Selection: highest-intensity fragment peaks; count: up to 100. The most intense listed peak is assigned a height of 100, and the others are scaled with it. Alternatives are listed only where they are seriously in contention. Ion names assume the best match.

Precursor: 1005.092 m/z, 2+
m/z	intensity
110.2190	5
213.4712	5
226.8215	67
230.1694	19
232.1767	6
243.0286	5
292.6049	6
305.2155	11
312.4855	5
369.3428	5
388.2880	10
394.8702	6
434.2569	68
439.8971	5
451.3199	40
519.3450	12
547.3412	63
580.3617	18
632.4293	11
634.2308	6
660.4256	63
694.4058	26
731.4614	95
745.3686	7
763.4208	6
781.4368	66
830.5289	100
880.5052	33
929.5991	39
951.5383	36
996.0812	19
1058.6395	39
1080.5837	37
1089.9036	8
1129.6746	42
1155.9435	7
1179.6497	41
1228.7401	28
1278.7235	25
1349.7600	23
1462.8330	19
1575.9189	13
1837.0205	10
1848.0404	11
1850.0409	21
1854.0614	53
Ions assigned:
y1 +K(tmtpro) 451.32
y2 +E 580.36
y3 +N 694.41
y4 +S 781.44
y5 +V 880.51
y6 +A 951.54
y7 +E 1080.58
y8 +V 1179.65
y9 +V 1278.72
y10 +A 1349.76
y11 +L 1462.83
y12 +I 1575.92
b1 +(tmtpro)-E 434.26
b2 +I 547.34
b3 +L 660.43
b4 +A 731.46
b5 +V 830.53
b6 +V 929.60
b7 +E 1058.64
b8 +A 1129.67
b9 +V 1228.74
y4-H2O 763.42
a2 519.35
a3 632.43
parent-H2O²⁺ 996.08
cleaved tag 305.22
Top candidate: (tmtpro)-EILAVVEAVSNEK(tmtpro)
Match confidence: 0.99
Mods: a TMTpro tag on the N-terminus and a TMTpro tag on K13; Chemical formula: C77[13C]14H155N17[15N]4O28; Calculated mass: 2008.1702 Da; Neutral mass: 2008.169 Da

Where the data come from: The protease used was trypsin. Instrument for these spectra: Orbitrap Fusion Lumos.